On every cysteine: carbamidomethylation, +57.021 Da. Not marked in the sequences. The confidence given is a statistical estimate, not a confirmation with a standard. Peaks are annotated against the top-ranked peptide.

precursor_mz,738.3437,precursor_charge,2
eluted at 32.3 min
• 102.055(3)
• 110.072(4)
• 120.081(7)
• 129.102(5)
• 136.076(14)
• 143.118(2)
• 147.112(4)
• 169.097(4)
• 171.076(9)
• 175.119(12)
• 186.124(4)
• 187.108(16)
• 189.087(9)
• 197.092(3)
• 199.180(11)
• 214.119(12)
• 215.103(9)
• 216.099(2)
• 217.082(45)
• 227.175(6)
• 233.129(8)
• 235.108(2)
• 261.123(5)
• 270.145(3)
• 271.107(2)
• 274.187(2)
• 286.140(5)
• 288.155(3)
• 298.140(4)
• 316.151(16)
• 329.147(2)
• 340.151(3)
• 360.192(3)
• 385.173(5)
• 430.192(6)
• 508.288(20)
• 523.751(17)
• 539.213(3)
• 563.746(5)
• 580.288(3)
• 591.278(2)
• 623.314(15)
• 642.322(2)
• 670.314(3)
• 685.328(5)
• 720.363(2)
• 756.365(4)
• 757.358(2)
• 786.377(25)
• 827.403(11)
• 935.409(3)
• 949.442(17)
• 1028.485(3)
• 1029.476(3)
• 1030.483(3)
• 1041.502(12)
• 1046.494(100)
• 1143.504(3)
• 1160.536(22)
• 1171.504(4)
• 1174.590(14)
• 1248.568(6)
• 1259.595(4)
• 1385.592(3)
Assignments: 120.081 [immonium F], 136.076 [immonium Y], 175.119 [y1], 186.124 [int. VN-CO], 187.108 [int. DV-CO], 189.087 [a2], 214.119 [int. VN], 215.103 [int. DV], 217.082 [b2], 233.129 [int. PY-CO], 235.108 [int. SF], 261.123 [int. PY], 274.187 [y2], 288.155 [a3], 298.140 [b3-H2O], 316.151 [b3], 329.147 [int. DVN], 430.192 [b4], 508.288 [y4], 523.751 [y8++], 539.213 [int. PYYD], 623.314 [y5], 786.377 [y6], 949.442 [y7], 1028.485 [y8-H2O], 1029.476 [y8-NH3], 1030.483 [y8-NH3 M+1], 1046.494 [y8], 1143.504 [y9-NH3], 1160.536 [y9], 1259.595 [y10]
Best hit: TDVNPYYDSFVR [0.99]
Molecular formula: C67H94N16O22 | Error: -0.0 ppm | Matched intensity: 72% | Protein match: Leucine--tRNA ligase, cytoplasmic (LARS1, Q9P2J5) | Location: 208-219 | Species: Homo sapiens | Neutral mass: 1474.673 Da

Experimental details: The specimen is from Homo sapiens. Experimental condition: run type: fraction series; strain: Hep3B; material: cells; health: hepatocellular carcinoma; method: Q Exactive, data-dependent LC-MS/MS; fraction: fraction 2. The fragmentation method was HCD.